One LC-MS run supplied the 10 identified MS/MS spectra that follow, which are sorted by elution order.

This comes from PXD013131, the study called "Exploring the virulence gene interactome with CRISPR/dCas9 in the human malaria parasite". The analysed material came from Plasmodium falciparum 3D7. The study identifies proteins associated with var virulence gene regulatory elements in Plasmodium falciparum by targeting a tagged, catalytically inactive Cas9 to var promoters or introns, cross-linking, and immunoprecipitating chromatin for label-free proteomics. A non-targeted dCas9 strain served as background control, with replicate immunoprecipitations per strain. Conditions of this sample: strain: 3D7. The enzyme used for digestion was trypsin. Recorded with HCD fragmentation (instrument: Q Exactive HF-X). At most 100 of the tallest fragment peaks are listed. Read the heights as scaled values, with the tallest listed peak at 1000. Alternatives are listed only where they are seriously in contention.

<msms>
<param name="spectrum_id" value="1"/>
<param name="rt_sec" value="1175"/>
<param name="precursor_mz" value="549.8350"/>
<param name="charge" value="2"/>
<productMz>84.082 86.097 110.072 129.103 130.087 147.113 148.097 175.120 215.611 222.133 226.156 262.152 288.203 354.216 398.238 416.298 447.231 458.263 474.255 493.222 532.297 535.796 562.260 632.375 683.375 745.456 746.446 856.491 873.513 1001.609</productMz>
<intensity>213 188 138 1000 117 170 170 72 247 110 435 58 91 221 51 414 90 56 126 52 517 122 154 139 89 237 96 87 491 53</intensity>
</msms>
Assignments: 147.11 (y1) | 416.30 (y3) | 632.38 (y5) | 745.46 (y6) | 873.51 (y7) | 1001.61 (y8) | 226.16 (b2) | 354.22 (b3) | 683.38 (b6) | 129.10 (y1-18) | 130.09 (y1-17) | 856.49 (y7-17) | 84.08 (immonium K-17) | 86.10 (immonium L/I)
Leading candidate: PKQITDIRK (0.99)
Bond coverage: 6 of 8 | Measured neutral mass: 1097.655 Da

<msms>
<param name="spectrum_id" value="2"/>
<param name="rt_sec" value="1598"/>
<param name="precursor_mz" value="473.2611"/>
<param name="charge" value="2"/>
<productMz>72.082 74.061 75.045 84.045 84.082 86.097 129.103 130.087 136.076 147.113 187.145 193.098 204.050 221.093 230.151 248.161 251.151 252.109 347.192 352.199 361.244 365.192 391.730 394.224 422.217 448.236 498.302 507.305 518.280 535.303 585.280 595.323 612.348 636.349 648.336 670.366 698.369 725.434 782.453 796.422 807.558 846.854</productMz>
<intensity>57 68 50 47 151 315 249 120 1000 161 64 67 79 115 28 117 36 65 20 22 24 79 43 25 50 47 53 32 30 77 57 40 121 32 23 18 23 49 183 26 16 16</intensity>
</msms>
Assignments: 147.11 (y1) | 248.16 (y2) | 361.24 (y3) | 498.30 (y4) | 612.35 (y5) | 725.43 (y6) | 782.45 (y7) | 391.73 (y7^2+) | 221.09 (b2) | 585.28 (b5) | 698.37 (b6) | 129.10 (y1-18) | 130.09 (y1-17) | 230.15 (y2-18) | 595.32 (y5-17) | 193.10 (a2) | 670.37 (a6) | 251.15 (internal HI) | 252.11 (internal NH) | 352.20 (internal HIT) | 365.19 (internal INH) | 422.22 (internal GINH) | 74.06 (immonium T) | 84.08 (immonium K-17) | 86.10 (immonium L/I) | 136.08 (immonium Y)
Leading candidate: YGINHITK (0.99)
Bond coverage: 7 of 7 | Measured neutral mass: 944.508 Da

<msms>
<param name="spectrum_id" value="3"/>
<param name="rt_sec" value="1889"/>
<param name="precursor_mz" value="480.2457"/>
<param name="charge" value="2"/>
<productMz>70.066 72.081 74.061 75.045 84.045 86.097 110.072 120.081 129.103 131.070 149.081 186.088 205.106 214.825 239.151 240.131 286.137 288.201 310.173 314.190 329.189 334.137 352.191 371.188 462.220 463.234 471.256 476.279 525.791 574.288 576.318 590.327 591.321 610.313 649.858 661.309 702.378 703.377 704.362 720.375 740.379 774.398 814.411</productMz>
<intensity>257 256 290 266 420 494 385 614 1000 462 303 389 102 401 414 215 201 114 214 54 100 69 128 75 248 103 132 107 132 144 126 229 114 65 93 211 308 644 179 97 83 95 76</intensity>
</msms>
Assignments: 310.17 (y2) | 574.29 (y4) | 661.31 (y5) | 774.40 (y6) | 186.09 (b2) | 129.10 (y1-18) | 74.06 (immonium T) | 86.10 (immonium L/I)
Leading candidate: ANISTYYK (0.90)
Bond coverage: 4 of 7 | Measured neutral mass: 958.477 Da

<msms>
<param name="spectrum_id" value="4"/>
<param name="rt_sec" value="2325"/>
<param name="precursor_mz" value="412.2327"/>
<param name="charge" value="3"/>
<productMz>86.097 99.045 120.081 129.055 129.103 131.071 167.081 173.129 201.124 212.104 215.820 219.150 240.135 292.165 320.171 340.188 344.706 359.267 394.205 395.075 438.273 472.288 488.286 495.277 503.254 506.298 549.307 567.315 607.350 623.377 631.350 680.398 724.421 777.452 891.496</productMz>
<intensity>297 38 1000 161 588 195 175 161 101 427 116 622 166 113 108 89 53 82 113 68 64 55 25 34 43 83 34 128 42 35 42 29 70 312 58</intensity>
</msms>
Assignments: 438.27 (y3) | 567.32 (y4) | 680.40 (y5) | 777.45 (y6) | 891.50 (y7) | 129.10 (y1-18) | 549.31 (y4-18) | 219.15 (a2) | 212.10 (internal PN) | 292.17 (internal YK) | 340.19 (internal PIE) | 503.25 (internal PIEY) | 631.35 (internal PIEYK) | 86.10 (immonium L/I) | 120.08 (immonium F)
Leading candidate: FVPNPIEYKK (0.99)
Bond coverage: 5 of 9 | Measured neutral mass: 1233.676 Da

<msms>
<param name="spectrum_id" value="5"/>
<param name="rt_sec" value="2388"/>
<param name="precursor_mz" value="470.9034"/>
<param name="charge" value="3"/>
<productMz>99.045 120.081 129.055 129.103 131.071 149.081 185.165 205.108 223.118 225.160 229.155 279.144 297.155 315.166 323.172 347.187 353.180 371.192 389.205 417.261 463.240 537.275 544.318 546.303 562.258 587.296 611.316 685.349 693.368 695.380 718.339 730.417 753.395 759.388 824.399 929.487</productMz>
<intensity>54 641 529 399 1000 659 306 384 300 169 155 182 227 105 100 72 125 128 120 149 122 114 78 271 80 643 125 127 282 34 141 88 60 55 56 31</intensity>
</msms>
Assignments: 417.26 (y3) | 546.30 (y4) | 693.37 (y5) | 347.19 (y5^2+) | 824.40 (y6) | 587.30 (b5) | 718.34 (b6) | 129.10 (y1-18) | 120.08 (immonium F)
Leading candidate: RAPFDMFENRK (0.90)
Bond coverage: 4 of 10 | Measured neutral mass: 1409.688 Da

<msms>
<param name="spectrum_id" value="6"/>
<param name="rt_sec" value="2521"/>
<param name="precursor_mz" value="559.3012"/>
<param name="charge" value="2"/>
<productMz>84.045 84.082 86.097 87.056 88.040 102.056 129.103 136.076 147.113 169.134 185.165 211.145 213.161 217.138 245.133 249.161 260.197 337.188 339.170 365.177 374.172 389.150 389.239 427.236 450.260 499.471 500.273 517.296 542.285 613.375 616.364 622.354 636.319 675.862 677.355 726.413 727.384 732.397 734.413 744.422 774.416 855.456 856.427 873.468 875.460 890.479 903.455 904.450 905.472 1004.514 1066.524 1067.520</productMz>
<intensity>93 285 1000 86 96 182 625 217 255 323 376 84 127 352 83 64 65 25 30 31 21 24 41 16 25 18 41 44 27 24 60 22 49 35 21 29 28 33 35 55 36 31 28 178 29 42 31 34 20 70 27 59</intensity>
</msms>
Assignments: 147.11 (y1) | 260.20 (y2) | 389.24 (y3) | 517.30 (y4) | 616.36 (y5) | 744.42 (y6) | 873.47 (y7) | 1004.51 (y8) | 245.13 (b2) | 374.17 (b3) | 129.10 (y1-18) | 500.27 (y4-17) | 726.41 (y6-18) | 727.38 (y6-17) | 855.46 (y7-18) | 856.43 (y7-17) | 217.14 (a2) | 389.15 (internal MEQ) | 84.05 (immonium E-18) | 84.08 (immonium K-17) | 86.10 (immonium L/I) | 102.06 (immonium E)
Leading candidate: IMEQVQELK (0.99)
Bond coverage: 8 of 8 | Measured neutral mass: 1116.588 Da

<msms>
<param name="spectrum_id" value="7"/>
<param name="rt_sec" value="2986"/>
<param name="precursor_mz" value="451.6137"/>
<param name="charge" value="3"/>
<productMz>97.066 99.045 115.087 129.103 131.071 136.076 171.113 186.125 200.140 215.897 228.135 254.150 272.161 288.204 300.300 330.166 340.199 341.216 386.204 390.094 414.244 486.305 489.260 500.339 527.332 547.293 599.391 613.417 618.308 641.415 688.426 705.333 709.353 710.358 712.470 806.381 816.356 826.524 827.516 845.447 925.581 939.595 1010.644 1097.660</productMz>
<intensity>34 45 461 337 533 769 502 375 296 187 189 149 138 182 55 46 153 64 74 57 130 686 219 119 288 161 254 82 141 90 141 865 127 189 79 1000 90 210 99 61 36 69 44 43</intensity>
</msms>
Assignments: 486.31 (y4) | 599.39 (y5) | 712.47 (y6) | 826.52 (y7) | 939.60 (y8) | 1010.64 (y9) | 1097.66 (y10) | 129.10 (y1-18) | 115.09 (a2)
Leading candidate: AAISALNILPNKK (0.99)
Bond coverage: 7 of 12 | Measured neutral mass: 1351.819 Da

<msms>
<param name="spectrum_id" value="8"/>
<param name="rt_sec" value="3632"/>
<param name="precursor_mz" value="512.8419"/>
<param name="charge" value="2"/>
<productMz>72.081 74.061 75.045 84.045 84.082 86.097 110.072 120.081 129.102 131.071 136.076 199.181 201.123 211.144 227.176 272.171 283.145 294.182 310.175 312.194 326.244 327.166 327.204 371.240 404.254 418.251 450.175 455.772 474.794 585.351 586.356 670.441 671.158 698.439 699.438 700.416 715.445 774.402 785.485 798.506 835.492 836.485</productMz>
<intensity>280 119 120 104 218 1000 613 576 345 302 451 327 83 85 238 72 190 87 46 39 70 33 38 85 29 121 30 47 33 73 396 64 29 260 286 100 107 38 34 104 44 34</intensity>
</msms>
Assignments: 586.36 (y5) | 699.44 (y6) | 798.51 (y7) | 227.18 (b2) | 326.24 (b3) | 129.10 (y1-18) | 199.18 (a2) | 327.17 (internal PQT) | 72.08 (immonium V) | 74.06 (immonium T) | 84.05 (immonium Q-17) | 84.08 (immonium K-17) | 86.10 (immonium L/I)
Leading candidate: LLVLPQTLK (0.90)
Bond coverage: 3 of 8 | Measured neutral mass: 1023.669 Da

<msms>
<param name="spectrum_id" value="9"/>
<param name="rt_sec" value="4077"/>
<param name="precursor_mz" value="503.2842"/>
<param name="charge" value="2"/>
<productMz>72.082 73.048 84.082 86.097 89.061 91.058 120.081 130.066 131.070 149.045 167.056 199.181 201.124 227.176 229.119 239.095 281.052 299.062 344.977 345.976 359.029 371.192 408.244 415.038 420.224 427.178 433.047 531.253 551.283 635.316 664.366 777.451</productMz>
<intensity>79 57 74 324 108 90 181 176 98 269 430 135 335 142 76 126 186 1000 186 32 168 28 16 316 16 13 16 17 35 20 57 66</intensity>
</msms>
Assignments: 551.28 (y4) | 664.37 (y5) | 777.45 (y6) | 229.12 (b2) | 201.12 (a2) | 371.19 (internal LEQ) | 84.08 (immonium K-17) | 86.10 (immonium L/I) | 120.08 (immonium F)
Leading candidate: DILLEQFK (0.90)
Bond coverage: 3 of 7 | Measured neutral mass: 1004.554 Da

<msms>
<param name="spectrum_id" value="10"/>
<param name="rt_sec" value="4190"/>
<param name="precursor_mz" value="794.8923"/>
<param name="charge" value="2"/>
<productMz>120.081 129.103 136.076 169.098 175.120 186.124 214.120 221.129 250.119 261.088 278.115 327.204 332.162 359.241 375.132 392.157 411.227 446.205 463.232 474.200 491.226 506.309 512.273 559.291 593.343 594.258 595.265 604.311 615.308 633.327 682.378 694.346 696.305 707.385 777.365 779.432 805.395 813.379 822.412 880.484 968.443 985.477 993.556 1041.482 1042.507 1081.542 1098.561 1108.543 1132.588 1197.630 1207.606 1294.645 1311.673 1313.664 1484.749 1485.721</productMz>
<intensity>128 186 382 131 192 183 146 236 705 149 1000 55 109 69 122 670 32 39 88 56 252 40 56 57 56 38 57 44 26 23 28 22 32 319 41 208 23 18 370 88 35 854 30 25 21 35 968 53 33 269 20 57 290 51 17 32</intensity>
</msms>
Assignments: 175.12 (y1) | 359.24 (y3) | 506.31 (y4) | 593.34 (y5) | 707.39 (y6) | 822.41 (y7) | 985.48 (y8) | 1098.56 (y9) | 1197.63 (y10) | 1311.67 (y11) | 278.12 (b2) | 392.16 (b3) | 491.23 (b4) | 604.31 (b5) | 968.44 (y8-17) | 1081.54 (y9-17) | 1294.65 (y11-17) | 261.09 (b2-17) | 375.13 (b3-17) | 474.20 (b4-17) | 250.12 (a2) | 463.23 (a4) | 186.12 (internal NV-28) | 214.12 (internal NV) | 327.20 (internal NVL) | 120.08 (immonium F) | 136.08 (immonium Y)
Leading candidate: NYNVLYDNSFALR (0.99)
Bond coverage: 10 of 12 | Measured neutral mass: 1587.770 Da